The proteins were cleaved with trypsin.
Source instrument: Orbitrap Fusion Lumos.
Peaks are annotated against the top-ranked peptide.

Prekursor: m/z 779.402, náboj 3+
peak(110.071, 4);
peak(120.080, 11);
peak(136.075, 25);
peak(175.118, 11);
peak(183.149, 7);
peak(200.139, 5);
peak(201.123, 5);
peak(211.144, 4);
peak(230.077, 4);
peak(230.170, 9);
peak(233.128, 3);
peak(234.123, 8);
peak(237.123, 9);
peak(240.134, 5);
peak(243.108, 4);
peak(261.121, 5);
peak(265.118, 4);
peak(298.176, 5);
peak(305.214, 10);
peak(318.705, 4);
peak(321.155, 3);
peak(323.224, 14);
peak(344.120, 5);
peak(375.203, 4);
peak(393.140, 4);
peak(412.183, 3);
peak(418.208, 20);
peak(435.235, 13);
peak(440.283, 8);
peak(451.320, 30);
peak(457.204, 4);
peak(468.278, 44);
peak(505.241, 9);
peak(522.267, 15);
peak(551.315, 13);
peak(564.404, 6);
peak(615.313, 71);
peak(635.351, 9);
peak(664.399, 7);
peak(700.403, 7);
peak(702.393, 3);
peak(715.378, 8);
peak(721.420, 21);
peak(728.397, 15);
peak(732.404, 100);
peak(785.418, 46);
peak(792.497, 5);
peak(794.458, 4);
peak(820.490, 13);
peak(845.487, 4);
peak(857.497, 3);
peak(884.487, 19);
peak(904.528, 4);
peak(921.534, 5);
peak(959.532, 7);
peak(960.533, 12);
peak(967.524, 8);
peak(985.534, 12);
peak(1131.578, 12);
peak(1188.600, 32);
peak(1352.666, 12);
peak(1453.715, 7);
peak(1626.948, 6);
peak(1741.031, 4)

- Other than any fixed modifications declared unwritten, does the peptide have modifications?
  Yes. The peptide carries the following: a TMTpro tag on the N-terminus and oxidation on M2.

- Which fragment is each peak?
  y1 +R: 175.118
y3 +PY: 435.235
y4 +S: 522.267
y5 +L: 635.351
y6 +P: 732.404
y7 +I: 845.487
y8 +N: 959.532
y10 +GD: 1131.578
y11 +G: 1188.600
b1 +(+304.21)-Y: 468.278
b2 +M(+15.99): 615.313
b3 +I: 728.397
b4 +G: 785.418
b5 +V: 884.487
b6 +T: 985.534
y2-NH3: 321.155
y3-NH3: 418.208
y4-NH3: 505.241
y6-NH3: 715.378
b2-CH4SO: 551.315
b3-CH4SO: 664.399
b4-CH4SO: 721.420
b5-CH4SO: 820.490
b6-CH4SO: 921.534
b6-H2O: 967.524
a1: 440.283
a3: 700.403
int(IP-CO): 183.149
int(VT): 201.123
int(IP): 211.144
int(DN): 230.077
int(PY-CO): 233.128
int(TY-CO): 237.123
int(PY): 261.121
int(TY): 265.118
int(PLS): 298.176
int(GGDN): 344.120
int(YGGD): 393.140
imm. Y: 136.075
whole tag: 305.214

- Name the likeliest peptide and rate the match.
    (+304.21)-YM(+15.99)IGVTYGGDNIPLSPYR (99%)

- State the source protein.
  Filamin-B (Flnb, Q80X90), residues 1588 to 1605.